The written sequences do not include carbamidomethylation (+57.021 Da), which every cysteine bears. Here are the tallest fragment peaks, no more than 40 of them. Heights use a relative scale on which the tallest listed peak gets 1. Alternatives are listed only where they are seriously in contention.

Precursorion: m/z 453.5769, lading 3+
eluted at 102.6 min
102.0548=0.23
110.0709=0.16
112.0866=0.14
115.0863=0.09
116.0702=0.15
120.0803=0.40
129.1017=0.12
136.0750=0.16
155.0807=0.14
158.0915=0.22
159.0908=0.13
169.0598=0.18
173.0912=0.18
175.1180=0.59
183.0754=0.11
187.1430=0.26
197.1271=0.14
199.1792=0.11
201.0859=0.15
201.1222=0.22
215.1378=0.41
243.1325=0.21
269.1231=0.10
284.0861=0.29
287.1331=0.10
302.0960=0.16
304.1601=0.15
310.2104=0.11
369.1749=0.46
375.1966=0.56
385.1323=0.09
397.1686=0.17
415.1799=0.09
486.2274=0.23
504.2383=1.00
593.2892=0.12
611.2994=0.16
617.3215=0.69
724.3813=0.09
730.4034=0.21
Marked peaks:
- 102.0548: a1
- 112.0866: imm(R-17)
- 158.0915: y1-17
- 169.0598: b2-18
- 173.0912: internal EA-28
- 175.1180: y1
- 183.0754: internal EA-18
- 187.1430: internal LT-28
- 197.1271: internal LT-18
- 201.0859: internal EA
- 215.1378: internal LT
- 243.1325: internal LE
- 284.0861: b3-18
- 287.1331: y2-17
- 302.0960: b3
- 304.1601: y2
- 375.1966: y3
- 397.1686: b4-18
- 415.1799: b4
- 486.2274: y4-18
- 504.2383: y4
- 611.2994: b6-18
- 617.3215: y5
- 724.3813: b7-18
- 730.4034: y6
Best hit: EGDILTLLEAER
Est. probability: 0.99
Formula: C58H99N15O22 | Precursor mass error: -0.0 ppm | Explained intensity: 72% | Bonds covered: 8 of 11 | Species: Brugia malayi | Observed mass: 1357.709 Da | Stretches of unproven order: E1-D3, L5-T6

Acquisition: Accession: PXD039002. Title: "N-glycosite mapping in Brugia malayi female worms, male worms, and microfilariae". The sample was obtained from Brugia malayi. Experimental condition: material: microfilariae; time: microfilariae; treatment: PNGase F deglycosylation in 18O water; extract: total tryptic peptides (no enrichment). Protease for the digest: trypsin. Spectra from Q Exactive, fragmentation method HCD.